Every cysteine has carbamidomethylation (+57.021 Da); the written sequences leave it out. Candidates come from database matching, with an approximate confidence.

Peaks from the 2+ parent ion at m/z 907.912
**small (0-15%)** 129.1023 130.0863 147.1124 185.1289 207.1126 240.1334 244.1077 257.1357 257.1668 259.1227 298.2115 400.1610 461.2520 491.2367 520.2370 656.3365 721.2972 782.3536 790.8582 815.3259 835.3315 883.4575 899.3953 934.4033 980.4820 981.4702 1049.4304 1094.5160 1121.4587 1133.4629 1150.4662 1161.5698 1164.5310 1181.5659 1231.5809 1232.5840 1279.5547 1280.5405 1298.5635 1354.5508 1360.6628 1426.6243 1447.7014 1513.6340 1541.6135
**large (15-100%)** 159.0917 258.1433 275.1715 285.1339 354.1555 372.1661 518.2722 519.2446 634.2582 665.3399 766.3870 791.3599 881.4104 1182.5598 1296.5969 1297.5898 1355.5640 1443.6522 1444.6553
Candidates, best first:
1. SFHFDSNVDTFGWQK | high, 99%
Modifications: none | Intensity explained: 66% | Cleavages seen: 13 of 14 | Stretches of unproven order: S1-F2
Fragment matches: 129.10: y1-H2O, 130.09: y1-NH3, 147.11: y1, 159.09: Imm-W, 207.11: a2, 244.11: int(GW), 258.14: y2-NH3, 275.17: y2, 285.13: int(FH), 354.16: b3-H2O, 372.17: b3, 400.16: int(HFD), 461.25: y3, 491.24: a4, 518.27: y4, 519.24: b4, 634.26: b5, 665.34: y5, 721.30: b6, 766.39: y6, 782.35: y13-NH3 2+, 790.86: y13 2+, 835.33: b7, 881.41: y7, 899.40: precursor-NH3 2+, 934.40: b8, 980.48: y8, 1049.43: b9, 1094.52: y9, 1133.46: b10-NH3, 1150.47: b10, 1164.53: y10-NH3, 1181.57: y10, 1279.55: b11-H2O, 1280.54: b11-NH3, 1296.60: y11, 1354.55: b12, 1426.62: y12-NH3, 1443.65: y12

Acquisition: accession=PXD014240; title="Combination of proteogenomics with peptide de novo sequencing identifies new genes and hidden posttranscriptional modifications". Species sampled: Sordaria macrospora. The sample: strain: R19027 (wild type); genotype: wild type; genome: PRJNA391581; material: mycelium; time: 7 days; medium: BMM liquid medium; method: trypsin digestion, pH 8. For digestion, trypsin was used.